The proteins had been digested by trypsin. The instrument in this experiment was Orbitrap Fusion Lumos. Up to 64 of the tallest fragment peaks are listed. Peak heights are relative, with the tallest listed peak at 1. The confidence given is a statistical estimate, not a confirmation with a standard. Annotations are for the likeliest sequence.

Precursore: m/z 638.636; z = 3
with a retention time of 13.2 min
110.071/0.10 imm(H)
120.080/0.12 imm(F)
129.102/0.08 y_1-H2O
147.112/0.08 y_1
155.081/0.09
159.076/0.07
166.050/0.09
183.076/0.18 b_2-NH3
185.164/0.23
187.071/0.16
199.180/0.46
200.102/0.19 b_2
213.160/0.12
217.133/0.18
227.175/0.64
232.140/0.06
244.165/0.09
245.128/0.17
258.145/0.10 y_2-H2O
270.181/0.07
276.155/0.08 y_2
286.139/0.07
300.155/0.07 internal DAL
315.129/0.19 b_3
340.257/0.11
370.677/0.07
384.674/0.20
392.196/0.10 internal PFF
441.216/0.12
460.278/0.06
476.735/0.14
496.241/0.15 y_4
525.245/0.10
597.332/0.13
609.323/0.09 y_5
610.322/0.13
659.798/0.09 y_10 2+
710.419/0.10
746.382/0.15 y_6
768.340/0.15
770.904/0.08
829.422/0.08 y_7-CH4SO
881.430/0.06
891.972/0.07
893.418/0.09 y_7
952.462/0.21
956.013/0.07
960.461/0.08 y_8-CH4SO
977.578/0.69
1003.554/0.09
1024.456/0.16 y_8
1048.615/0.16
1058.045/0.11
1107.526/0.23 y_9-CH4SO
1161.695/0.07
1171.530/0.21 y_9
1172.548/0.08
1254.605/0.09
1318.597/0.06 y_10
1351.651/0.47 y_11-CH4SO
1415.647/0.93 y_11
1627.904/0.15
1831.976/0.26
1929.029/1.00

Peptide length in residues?
Residues: 16.

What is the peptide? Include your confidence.
AQDALPFFMM[Oxidation]HLGYEK 0.98
Apparently also in the isolation window: ILIVGEPGFGQGSHLAPAVIHALEK [z=4] - b_2 227.175, b_3 340.257, y_4 460.278, y_5 597.332, y_6 710.419, y_9 977.578, y_10 1048.615, y_11 1161.695, y_18 1831.976, y_19 1929.029